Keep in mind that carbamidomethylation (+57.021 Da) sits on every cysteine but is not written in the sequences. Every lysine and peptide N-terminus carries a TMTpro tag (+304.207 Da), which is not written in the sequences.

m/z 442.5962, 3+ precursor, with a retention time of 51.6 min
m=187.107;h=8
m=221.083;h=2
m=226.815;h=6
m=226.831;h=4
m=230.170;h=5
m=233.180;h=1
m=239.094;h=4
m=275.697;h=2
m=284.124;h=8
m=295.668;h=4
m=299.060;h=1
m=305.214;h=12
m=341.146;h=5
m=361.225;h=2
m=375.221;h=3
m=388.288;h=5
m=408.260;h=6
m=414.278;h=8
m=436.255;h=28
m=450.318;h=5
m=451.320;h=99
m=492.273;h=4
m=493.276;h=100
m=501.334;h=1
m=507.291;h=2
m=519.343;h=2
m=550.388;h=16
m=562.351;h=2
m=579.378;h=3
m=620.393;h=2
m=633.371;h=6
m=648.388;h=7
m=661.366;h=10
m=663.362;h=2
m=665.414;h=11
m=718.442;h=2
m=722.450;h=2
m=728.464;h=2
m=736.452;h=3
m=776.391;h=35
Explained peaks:
mz,ion
451.320,y1
550.388,y2
275.697,y2^2+
665.414,y3
736.452,y4
436.255,b1
493.276,b2
661.366,b4
776.391,b5
648.388,y3-NH3
718.442,y4-H2O
408.260,a1
633.371,a4
284.124,internal PAD
341.146,internal GPAD
305.214,cleaved tag
Shortlist:
1) MGPADVK: 95%
Mods: only the fixed ones | Chemical formula: C46[13C]14H102N10[15N]4O16S | Monoisotopic mass: 1324.7670 Da | Error: -0.2 ppm | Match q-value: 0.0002 | From protein: Uncharacterized protein (Bd0644, Q6MQ41) | Neutral mass: 1324.767 Da | Residues the ladder does not order: none

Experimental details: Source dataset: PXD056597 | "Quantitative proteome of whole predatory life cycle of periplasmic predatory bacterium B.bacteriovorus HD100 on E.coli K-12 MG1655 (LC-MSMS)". The sample is from Bdellovibrio bacteriovorus HD100. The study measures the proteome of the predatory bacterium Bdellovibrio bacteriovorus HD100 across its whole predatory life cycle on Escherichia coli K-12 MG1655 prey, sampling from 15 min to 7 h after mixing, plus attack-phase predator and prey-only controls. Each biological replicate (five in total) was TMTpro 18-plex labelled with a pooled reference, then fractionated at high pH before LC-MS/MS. The sample: strain: HD100 and K-12 MG1655; material: cell pellet; genotype: wild type; medium: Ca/HEPES buffer. The protein sample was treated with trypsin for digestion. Spectra from Orbitrap Fusion Lumos.